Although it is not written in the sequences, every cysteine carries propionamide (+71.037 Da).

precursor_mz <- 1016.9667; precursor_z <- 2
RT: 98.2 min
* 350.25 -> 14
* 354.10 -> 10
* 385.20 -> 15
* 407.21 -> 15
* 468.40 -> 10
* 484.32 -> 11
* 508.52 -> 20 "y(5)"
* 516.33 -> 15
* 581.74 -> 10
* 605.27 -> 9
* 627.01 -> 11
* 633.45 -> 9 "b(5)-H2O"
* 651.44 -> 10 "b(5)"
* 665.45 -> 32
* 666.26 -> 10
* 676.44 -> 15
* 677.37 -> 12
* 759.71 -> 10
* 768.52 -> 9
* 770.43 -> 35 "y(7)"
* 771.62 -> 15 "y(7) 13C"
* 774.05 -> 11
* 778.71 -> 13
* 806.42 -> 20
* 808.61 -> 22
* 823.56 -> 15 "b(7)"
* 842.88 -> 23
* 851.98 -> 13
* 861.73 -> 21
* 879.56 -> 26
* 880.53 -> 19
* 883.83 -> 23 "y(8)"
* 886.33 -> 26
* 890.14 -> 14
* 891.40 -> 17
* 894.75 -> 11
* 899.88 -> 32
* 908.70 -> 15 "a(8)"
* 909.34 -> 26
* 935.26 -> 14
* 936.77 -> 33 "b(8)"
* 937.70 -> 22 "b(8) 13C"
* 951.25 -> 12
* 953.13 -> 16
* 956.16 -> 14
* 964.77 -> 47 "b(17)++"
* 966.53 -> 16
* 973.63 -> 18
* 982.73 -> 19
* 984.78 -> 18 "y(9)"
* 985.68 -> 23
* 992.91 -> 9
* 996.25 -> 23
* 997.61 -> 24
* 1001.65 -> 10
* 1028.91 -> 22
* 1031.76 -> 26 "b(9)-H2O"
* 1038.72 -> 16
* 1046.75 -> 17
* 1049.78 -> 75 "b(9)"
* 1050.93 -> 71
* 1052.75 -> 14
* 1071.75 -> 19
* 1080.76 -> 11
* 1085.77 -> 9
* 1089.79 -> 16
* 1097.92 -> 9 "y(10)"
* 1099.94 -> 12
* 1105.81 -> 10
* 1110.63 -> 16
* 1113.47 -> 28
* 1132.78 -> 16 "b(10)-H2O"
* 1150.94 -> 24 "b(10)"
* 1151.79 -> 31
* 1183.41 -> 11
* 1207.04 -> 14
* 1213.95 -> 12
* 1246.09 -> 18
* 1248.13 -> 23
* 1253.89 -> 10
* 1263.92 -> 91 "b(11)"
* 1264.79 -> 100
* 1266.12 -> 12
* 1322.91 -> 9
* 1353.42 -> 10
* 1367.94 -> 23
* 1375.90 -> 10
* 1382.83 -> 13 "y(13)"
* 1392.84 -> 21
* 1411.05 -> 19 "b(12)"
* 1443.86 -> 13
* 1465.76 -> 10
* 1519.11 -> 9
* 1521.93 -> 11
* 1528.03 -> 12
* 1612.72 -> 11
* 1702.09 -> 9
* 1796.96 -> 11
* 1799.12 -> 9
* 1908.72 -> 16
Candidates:
* YKDEDGDLITIFDSSDLS - secure
Formula: C88H133N19O36
Explained intensity: 28%
Cleavages seen: 9 of 17
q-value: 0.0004
From protein: Protein TFG (TFG, Q92734)
Precursor neutral mass: 2031.919 Da
Specificity: one end was not made by the enzyme
Order taken from the database: Y1-D5, G6-D7, S14-L17

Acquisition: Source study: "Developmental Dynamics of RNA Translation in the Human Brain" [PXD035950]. Organism(s): Homo sapiens. The sample: material: neurons. The peptides result from digestion with trypsin. Spectra from LTQ Orbitrap Velos, fragmentation method CID. Fragments were measured at unit resolution, so match them within 0.5 m/z.